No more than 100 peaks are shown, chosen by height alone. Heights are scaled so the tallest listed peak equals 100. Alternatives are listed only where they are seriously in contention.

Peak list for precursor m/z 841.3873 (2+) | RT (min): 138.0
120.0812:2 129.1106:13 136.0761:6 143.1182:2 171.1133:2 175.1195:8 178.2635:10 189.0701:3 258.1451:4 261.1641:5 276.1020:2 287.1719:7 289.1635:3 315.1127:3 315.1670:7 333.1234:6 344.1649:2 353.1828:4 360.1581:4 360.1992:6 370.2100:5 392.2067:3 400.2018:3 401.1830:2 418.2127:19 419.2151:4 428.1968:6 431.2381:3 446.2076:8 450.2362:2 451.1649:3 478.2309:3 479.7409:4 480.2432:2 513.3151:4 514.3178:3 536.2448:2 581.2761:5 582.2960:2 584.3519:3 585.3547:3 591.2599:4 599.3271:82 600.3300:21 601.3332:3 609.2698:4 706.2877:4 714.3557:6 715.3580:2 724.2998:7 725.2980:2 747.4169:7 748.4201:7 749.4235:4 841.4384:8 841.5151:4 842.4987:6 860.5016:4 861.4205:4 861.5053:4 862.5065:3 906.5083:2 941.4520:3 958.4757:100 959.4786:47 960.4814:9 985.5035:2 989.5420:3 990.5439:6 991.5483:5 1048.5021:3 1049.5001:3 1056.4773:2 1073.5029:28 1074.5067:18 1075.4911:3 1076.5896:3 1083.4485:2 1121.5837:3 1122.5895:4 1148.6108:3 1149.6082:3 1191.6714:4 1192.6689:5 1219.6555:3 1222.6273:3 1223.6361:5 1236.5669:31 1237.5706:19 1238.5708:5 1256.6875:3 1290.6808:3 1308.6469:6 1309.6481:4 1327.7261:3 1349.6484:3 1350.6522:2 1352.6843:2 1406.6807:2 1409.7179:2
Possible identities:
* MGSGLYDPFDPAAANR [almost certain]
Modifications: none
Formula: C73H108N20O24S
Calculated monoisotopic mass: 1680.7566 Da
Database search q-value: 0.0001
Measured neutral mass: 1680.760 Da
Residues whose order the peaks leave open: M1-G2, P11-A12
Fragment assignments:
175.1195: y1+
289.1635: y2+
360.1992: y3+
431.2381: y4+
599.3271: y6+
714.3557: y7+
861.4205: y8+
958.4757: y9+
479.7409: y9++
1073.5029: y10+
1236.5669: y11+
1349.6484: y12+
1406.6807: y13+
189.0701: b2+
276.1020: b3+
333.1234: b4+
446.2076: b5+
609.2698: b6+
724.2998: b7+
1083.4485: b10+
582.2960: y6-NH3+
941.4520: y9-NH3+
1056.4773: y10-NH3+
315.1127: b4-H2O+
428.1968: b5-H2O+
591.2599: b6-H2O+
706.2877: b7-H2O+
418.2127: a5+
581.2761: a6+
143.1182: internal-GL-CO
171.1133: internal-GL
258.1451: internal-SGL
315.1670: internal-GSGL
360.1581: internal-DPF
120.0812: imm(F)
136.0761: imm(Y)
419.2151: a5+ iso1
480.2432: y9++ iso1
600.3300: y6+ iso1
601.3332: y6+ iso2
715.3580: y7+ iso1
725.2980: b7+ iso1
959.4786: y9+ iso1
960.4814: y9+ iso2
1074.5067: y10+ iso1
1237.5706: y11+ iso1
1238.5708: y11+ iso2
1350.6522: y12+ iso1

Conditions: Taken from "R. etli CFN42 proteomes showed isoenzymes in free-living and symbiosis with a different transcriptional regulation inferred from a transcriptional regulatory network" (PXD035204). The sample is from Rhizobium etli CFN 42. Recorded for this sample: strain: CFN42; material: free-living cells; setting: free-living culture; time: 6 h growth; medium: minimal medium with ammonium chloride and succinate. Protease: trypsin. Fragment spectra were generated by HCD and measured on LTQ.